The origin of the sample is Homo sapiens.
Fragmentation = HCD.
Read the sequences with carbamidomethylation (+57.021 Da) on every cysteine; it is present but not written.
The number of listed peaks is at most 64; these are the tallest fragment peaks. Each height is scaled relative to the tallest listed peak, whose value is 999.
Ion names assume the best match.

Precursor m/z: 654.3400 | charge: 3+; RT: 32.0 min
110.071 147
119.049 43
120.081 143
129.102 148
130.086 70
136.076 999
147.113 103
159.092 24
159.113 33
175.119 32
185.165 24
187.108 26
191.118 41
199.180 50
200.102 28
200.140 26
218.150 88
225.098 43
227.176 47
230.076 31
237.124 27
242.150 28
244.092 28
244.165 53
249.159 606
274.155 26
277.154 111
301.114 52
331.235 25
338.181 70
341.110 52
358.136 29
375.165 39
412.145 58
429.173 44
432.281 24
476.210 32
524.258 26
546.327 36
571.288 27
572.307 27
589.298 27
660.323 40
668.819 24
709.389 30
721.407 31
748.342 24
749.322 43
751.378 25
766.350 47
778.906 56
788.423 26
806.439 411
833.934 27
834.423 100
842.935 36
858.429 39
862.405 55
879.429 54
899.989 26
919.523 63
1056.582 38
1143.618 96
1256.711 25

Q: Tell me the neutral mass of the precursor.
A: First m/z − 1.00728, then × 3: 1959.998 Da.

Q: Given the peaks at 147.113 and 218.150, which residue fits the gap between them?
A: With a residue mass of 71.037, alanine (A) matches the gap of 71.037.

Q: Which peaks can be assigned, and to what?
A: y1+ +K = 147.113; y2+ +A = 218.150; y3+ +L = 331.235; y4+ +T = 432.281; y5+ +N = 546.327; y6+ +Y = 709.389; y7+ +P = 806.439; y8+ +I = 919.523; y9+ +H = 1056.582; y10+ +S = 1143.618; y10++ = 572.307; y14++ = 778.906; y15++ +Q = 842.935; b2+ +YL = 277.154; y1-H2O+ = 129.102; y1-NH3+ = 130.086; y2-H2O+ = 200.140; y7-H2O+ = 788.423; y15-H2O++ = 833.934; y15-NH3++ = 834.423; a2+ = 249.159; internal SH = 225.098; internal DN = 230.076; internal LQ = 242.150; internal QD = 244.092; internal DNA = 301.114; internal ISH = 338.181; internal QDN = 358.136; internal PYN = 375.165; internal QDNA = 429.173; internal PYNT = 476.210; internal PYNTL = 589.298; imm(H) = 110.071; imm(Y) = 136.076

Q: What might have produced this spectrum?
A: YLQDNAISHIPYNTLAK
Posterior probability: 99%

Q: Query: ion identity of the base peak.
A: Assignment for m/z 136.076: imm(Y), i.e. the immonium ion of tyrosine.

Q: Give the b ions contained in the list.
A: b2.

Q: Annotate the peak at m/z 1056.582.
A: mz=1056.582; ion=y9+; description=the last 9 residues (HIPYNTLAK), charge 1+